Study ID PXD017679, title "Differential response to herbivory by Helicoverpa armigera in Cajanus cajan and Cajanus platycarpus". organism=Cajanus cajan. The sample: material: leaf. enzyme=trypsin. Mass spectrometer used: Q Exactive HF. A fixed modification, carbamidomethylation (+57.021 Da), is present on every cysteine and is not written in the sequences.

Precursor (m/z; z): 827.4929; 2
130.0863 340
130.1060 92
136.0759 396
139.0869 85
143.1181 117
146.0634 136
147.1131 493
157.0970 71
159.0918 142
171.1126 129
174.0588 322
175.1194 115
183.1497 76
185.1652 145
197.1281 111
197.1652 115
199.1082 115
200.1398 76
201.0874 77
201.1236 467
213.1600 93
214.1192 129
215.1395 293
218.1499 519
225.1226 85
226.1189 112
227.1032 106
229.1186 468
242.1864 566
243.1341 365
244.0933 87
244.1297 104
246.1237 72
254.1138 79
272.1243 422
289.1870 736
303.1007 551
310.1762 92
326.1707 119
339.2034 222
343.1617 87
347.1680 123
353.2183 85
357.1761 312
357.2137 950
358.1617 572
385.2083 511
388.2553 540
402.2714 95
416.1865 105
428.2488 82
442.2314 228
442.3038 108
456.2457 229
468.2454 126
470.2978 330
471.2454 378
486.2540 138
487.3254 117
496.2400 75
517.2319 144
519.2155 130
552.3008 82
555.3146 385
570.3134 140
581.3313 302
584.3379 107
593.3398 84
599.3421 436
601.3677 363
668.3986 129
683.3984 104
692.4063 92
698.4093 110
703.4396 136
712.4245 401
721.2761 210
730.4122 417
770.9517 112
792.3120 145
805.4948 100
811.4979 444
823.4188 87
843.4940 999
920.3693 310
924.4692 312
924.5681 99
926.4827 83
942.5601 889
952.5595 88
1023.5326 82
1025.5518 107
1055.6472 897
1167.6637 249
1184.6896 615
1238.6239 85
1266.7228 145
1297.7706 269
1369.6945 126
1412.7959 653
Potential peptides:
* LKDLELVLENVVAAK | 99%
Chemical formula: C75H132N18O23; Precursor error: -0.0 ppm; Explained intensity: 65%; Bond coverage: 14 of 14; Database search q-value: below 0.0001; Source protein: Protein cbbY (KK1_029012, A0A151S3G2); Protein positions: 256-270; Organism: Cajanus cajan; Measured neutral mass: 1652.971 Da
Peak identities:
* 130.0863 = y1-NH3
* 143.1181 = int. VA-CO
* 147.1131 = y1
* 171.1126 = int. VA
* 185.1652 = int. LV-CO
* 200.1398 = y2-H2O
* 201.1236 = y2-NH3
* 213.1600 = int. LV
* 214.1192 = int. NV
* 215.1395 = int. LE-CO
* 218.1499 = y2
* 225.1226 = int. LE-H2O
* 242.1864 = b2
* 243.1341 = int. LE
* 244.0933 = int. EN
* 244.1297 = int. KD
* 289.1870 = y3
* 339.2034 = b3-H2O
* 343.1617 = int. ENV
* 357.1761 = int. LEN
* 357.2137 = b3
* 358.1617 = int. DLE
* 388.2553 = y4
* 442.3038 = a4
* 456.2457 = int. VLEN
* 470.2978 = b4
* 471.2454 = int. DLEL
* 486.2540 = int. KDLE
* 487.3254 = y5
* 581.3313 = b5-H2O
* 584.3379 = b10^2+
* 599.3421 = b5
* 601.3677 = y6
* 683.3984 = b12^2+
* 712.4245 = b6
* 730.4122 = y7
* 770.9517 = y14^2+
* 811.4979 = b7
* 843.4940 = y8
* 942.5601 = y9
* 1055.6472 = y10
* 1167.6637 = b10
* 1184.6896 = y11
* 1266.7228 = b11
* 1297.7706 = y12
* 1412.7959 = y13
Looks chimeric with: DLVNILYAENGPDFGAASDGDGDR, 3+, precursor 827.71. Ions: y1 175.1194, b2 229.1186, y3 347.1680, b4 442.2314, y5 519.2155, b5 555.3146, b6 668.3986, y7 721.2761, y8 792.3120, y10 920.3693